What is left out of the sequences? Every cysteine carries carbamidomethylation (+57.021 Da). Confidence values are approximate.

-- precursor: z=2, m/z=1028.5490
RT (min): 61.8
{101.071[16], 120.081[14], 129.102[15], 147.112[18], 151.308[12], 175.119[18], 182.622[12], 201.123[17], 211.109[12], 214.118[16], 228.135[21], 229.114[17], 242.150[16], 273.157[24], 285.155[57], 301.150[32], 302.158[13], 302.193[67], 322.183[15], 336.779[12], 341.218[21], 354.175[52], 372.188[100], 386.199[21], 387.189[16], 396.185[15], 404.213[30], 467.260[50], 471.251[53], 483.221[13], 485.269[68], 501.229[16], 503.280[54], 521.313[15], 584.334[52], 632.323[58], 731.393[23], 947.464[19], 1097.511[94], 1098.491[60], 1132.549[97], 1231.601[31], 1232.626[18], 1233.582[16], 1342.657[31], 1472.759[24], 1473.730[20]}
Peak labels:
1132.549	y11
485.269	b6
632.323	y5
285.155	QVG internal
503.280	y4
584.334	b7
467.260	b6-H2O
301.150	SGGV internal
1231.601	y12
1342.657	y13-NH3
404.213	y3
1472.759	y14
731.393	y6
341.218	VIQ internal
228.135	QV internal
386.199	y3-H2O
947.464	y8
147.112	y1
201.123	b2
214.118	GGV internal
101.071	Imm-Q
387.189	y3-NH3
242.150	IQ internal
129.102	y1-H2O
Possible sequences:
1) LSGGVAVIQVGGASEVEVQEK (confident)
Modifications: none
Elemental formula: C88H150N24O32
Calculated mass: 2055.0848 Da
Bond coverage: 11 of 20
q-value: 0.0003
Protein: Mitochondria-targeted chaperonin (CPN60_1, B7FQ72)
Location: 396-416
Species: Phaeodactylum tricornutum

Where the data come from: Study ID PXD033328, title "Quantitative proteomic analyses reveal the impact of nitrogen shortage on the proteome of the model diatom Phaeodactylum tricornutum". The sample is from Phaeodactylum tricornutum. The study provides a reference proteome of the model diatom Phaeodactylum tricornutum under nitrogen shortage. Cells were grown for 7 days in triplicate flasks in nitrogen-rich (10N10P) or nitrate-free (00N10P) artificial seawater medium, and proteomes were compared by label-free quantitative proteomics. Sample conditions: strain: Pt1 CCMP2561; material: cells; time: 7 days. Protease used: trypsin. The peptide ions were fragmented by HCD; the mass spectrometer was Q Exactive HF.